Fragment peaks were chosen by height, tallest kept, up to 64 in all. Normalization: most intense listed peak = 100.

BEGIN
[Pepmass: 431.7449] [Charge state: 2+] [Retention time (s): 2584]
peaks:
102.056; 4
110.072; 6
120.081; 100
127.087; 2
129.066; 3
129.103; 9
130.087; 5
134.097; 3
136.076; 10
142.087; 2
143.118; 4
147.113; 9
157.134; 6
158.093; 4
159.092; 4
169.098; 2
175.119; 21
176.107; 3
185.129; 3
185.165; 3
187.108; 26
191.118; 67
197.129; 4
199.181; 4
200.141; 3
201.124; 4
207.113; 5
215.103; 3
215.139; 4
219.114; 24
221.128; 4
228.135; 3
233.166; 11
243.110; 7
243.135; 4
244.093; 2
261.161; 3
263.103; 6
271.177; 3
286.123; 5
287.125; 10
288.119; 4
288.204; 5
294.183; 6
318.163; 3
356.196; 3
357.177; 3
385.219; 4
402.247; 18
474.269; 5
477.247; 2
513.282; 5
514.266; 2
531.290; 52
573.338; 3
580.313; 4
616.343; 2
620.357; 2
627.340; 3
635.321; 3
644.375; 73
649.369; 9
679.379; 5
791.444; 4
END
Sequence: AFIENLR
Confidence: 99%
PTMs: none
Formula: C39H63N11O11
Monoisotopic mass: 861.4709 Da
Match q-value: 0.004
Taxon: Homo sapiens
Observed mass: 861.475 Da
Specificity: one end was not made by the enzyme
Ions assigned:
imm(E)	102.056
imm(F)	120.081
y1-17	158.093
y1	175.119
a2	191.118
int(NL-28)	200.141
int(IE-28)	215.139
b2	219.114
int(NL)	228.135
int(FI-28)	233.166
int(IE)	243.135
int(EN)	244.093
int(FI)	261.161
y2-17	271.177
y2	288.204
int(IEN)	357.177
y3-17	385.219
y3	402.247
y4-18	513.282
y4-17	514.266
y4	531.290
y5	644.375
y6	791.444

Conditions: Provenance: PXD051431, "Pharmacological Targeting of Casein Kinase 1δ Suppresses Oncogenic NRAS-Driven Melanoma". Origin (species): Homo sapiens. Recorded for this sample: strain: SK-MEL-103; material: cells; treatment: bait: FLAG-S-NRAS Q61R; extract: tandem affinity purification (anti-FLAG then S-protein). Digestion was done with trypsin. Run on Q Exactive, fragmented with HCD.